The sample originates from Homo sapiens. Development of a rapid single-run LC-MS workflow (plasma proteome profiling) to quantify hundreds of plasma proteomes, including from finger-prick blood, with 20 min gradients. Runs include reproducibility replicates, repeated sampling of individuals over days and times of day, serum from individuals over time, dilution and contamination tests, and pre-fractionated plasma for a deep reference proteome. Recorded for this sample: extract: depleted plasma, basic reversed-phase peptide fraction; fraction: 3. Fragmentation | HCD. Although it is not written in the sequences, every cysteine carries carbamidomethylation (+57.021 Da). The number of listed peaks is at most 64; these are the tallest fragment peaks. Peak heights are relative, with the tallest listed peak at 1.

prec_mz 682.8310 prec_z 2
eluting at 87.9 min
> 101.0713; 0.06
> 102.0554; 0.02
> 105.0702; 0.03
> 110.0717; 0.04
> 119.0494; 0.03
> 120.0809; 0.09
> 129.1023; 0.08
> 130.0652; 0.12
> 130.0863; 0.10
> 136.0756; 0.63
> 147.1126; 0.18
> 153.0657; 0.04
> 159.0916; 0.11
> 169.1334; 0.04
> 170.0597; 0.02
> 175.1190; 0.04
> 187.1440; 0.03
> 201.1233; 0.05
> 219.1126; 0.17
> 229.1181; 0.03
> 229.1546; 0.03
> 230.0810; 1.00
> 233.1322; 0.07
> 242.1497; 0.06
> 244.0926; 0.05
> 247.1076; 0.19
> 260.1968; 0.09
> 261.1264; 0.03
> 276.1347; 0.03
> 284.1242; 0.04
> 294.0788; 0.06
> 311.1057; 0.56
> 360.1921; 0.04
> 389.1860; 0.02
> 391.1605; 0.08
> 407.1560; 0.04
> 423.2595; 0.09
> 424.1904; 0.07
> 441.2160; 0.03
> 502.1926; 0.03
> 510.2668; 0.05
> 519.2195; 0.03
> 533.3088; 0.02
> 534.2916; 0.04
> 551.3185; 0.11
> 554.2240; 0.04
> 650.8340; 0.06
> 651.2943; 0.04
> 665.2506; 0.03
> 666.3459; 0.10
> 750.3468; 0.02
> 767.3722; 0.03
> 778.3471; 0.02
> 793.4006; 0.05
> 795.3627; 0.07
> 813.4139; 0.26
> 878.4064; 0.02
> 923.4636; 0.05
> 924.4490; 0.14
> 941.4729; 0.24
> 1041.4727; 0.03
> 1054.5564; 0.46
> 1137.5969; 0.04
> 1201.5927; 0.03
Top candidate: YM[Oxidation]IQFDQYIK [very strong]
Chemical formula: C64H93N13O18S
Taxon: Homo sapiens
Observed mass: 1363.647 Da
Stretches of unproven order: none
Labelled peaks:
101.0713: imm. Q
120.0809: imm. F
129.1023: y1-H2O
130.0863: y1-NH3
136.0756: imm. Y
147.1126: y1
233.1322: M[Oxidation]I-CO internal
242.1497: IQ internal
244.0926: DQ internal
247.1076: b2-CH4SO
260.1968: y2
261.1264: M[Oxidation]I internal
276.1347: QF internal
311.1057: b2
360.1921: b3-CH4SO
389.1860: M[Oxidation]IQ internal
391.1605: QFD internal
407.1560: DQY internal
423.2595: y3
424.1904: b3
519.2195: QFDQ internal
533.3088: y4-H2O
534.2916: y4-NH3
551.3185: y4
554.2240: FDQY internal
650.8340: precursor-CH4SO 2+
666.3459: y5
750.3468: b6-CH4SO
813.4139: y6
878.4064: b7-CH4SO
923.4636: y7-H2O
924.4490: y7-NH3
941.4729: y7
1041.4727: b8-CH4SO
1054.5564: y8
1137.5969: y9-CH4SO
1201.5927: y9